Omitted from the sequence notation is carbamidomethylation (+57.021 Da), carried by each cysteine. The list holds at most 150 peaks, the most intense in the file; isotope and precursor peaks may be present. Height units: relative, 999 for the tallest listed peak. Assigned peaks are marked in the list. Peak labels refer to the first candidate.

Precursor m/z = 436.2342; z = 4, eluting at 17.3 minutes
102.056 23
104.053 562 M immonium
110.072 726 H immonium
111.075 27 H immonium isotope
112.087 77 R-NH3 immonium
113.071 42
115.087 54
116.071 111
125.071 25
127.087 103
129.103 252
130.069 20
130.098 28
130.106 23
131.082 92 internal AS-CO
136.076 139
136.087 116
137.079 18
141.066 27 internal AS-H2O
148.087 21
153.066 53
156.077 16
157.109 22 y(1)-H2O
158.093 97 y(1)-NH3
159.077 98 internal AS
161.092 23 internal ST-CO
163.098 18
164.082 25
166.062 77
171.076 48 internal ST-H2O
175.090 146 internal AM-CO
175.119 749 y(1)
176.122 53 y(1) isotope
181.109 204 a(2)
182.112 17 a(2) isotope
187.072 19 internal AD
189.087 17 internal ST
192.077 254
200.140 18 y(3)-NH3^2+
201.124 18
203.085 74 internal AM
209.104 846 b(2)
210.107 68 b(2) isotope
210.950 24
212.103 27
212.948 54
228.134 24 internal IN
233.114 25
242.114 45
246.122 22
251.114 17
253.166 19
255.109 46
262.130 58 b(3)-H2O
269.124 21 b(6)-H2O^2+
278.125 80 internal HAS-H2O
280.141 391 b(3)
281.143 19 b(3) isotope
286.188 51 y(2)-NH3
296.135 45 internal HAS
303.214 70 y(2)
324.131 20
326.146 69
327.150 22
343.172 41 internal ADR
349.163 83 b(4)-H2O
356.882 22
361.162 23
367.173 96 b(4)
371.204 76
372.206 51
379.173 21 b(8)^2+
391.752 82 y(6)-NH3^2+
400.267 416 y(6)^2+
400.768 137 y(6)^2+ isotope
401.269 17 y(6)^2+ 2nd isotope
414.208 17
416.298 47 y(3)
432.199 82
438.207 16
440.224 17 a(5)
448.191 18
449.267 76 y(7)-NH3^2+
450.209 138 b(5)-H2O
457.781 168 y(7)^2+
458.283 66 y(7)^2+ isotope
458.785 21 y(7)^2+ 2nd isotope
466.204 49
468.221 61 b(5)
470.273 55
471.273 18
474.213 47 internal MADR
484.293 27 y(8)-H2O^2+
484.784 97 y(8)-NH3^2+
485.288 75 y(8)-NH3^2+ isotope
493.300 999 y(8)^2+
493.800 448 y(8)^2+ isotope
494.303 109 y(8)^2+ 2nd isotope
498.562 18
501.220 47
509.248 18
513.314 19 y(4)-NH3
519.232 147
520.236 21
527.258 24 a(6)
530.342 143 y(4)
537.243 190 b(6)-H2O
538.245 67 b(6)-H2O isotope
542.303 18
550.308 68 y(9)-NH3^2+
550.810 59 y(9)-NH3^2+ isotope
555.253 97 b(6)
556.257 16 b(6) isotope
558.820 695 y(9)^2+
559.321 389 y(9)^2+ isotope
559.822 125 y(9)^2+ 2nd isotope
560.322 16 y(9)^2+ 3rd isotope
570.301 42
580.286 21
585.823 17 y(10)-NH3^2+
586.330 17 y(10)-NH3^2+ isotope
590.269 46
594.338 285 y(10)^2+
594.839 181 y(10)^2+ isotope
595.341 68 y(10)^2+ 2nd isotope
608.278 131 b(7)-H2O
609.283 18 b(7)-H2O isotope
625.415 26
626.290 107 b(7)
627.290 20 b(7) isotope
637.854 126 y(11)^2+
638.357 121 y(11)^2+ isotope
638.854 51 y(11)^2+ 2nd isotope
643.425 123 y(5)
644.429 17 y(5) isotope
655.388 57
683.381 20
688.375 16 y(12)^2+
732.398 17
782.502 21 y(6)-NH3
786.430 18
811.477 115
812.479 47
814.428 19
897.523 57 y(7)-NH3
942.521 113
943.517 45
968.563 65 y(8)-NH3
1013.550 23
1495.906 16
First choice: AHASTSAMADRINIKR
Certainty: 99%
Next best: none
Mods: none | Elemental formula: C71H124N26O23S | Calculated mass: 1740.9053 Da | Error: +1.4 ppm | Intensity explained: 78% | Bonds covered: 14 of 15 | Neutral mass: 1740.908 Da

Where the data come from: The sample was prepared from Homo sapiens. Conditions of this sample: strain: EBV-transformed B-lymphoblastoid cell line; material: cells; medium: RPMI with 10% fetal calf serum; extract: HLA-DQ bound peptides, anti-DQ affinity purification and acid elution; method: nano-LC C18, Q Exactive data-dependent acquisition, positive mode. Fragmentation | HCD.